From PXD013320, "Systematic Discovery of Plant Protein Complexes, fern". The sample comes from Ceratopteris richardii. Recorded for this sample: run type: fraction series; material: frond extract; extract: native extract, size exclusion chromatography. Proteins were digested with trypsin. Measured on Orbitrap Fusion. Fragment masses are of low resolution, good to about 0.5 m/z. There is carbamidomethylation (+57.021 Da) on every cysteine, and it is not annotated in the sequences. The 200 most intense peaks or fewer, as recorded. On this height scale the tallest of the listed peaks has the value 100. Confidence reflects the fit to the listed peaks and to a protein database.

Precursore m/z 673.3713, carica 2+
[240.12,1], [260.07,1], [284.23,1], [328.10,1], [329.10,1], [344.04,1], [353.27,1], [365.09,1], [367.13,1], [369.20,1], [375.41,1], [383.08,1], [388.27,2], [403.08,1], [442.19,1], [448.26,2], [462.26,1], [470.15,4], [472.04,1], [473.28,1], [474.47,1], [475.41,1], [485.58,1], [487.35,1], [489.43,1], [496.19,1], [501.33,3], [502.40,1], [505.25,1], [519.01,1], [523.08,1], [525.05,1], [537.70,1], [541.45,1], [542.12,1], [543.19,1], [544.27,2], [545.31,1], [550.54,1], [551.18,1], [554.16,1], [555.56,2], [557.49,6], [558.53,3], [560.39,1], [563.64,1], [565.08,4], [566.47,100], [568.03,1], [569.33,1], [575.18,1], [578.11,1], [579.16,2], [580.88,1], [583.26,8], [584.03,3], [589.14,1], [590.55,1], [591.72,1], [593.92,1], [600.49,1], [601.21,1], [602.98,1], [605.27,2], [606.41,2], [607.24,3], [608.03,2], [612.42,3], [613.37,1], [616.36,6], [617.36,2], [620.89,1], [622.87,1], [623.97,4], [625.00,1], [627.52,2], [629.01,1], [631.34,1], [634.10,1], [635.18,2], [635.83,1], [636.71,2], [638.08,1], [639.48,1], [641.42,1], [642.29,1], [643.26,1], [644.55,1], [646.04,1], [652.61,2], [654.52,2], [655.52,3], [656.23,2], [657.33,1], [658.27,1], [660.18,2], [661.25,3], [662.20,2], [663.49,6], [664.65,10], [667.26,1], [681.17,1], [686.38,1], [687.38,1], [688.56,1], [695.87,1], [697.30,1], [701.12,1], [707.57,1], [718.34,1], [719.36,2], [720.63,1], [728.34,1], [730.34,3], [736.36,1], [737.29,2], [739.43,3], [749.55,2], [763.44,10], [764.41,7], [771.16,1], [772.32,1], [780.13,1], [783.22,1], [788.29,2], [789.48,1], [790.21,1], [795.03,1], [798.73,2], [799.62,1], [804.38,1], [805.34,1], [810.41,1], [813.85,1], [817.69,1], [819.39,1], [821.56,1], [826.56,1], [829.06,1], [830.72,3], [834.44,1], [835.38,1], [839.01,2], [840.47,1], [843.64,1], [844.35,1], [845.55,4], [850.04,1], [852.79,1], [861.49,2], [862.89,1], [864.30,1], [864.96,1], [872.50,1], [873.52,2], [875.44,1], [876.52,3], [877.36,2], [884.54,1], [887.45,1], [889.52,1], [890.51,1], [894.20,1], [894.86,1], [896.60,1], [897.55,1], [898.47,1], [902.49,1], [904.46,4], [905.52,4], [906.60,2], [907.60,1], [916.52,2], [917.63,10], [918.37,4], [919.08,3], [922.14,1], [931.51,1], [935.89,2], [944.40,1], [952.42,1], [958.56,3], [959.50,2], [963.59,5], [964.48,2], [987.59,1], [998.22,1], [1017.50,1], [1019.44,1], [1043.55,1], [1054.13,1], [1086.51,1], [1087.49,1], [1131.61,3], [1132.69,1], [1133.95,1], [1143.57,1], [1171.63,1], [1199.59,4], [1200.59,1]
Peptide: VDPASLFDIQIK
Match confidence: firm, 99%
Close rivals: none found
Modifications: none; Calculated mass: 1344.7289 Da; Matched intensity: 42%; Bond coverage: 9 of 11; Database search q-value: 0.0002; Protein: Alpha-1,4 glucan phosphorylase (KP509_31G037900, A0A8T2QYJ5); Measured neutral mass: 1344.728 Da
Marked peaks: 566.47 [y10++], 763.44 [y6], 664.65 [precursor-H2O++], 583.26 [b6], 764.41 [y6 isotope], 616.36 [y5], 963.59 [y8], 470.15 [b5], 623.97 [y11++], 1199.59 [b11], 876.52 [y7], 730.34 [b7], 1131.61 [y10], 501.33 [y4], 958.56 [b9], 959.50 [b9 isotope], 877.36 [y7 isotope], 964.48 [y8 isotope], 617.36 [y5 isotope], 1132.69 [y10 isotope], 1200.59 [b11 isotope], 502.40 [y4 isotope]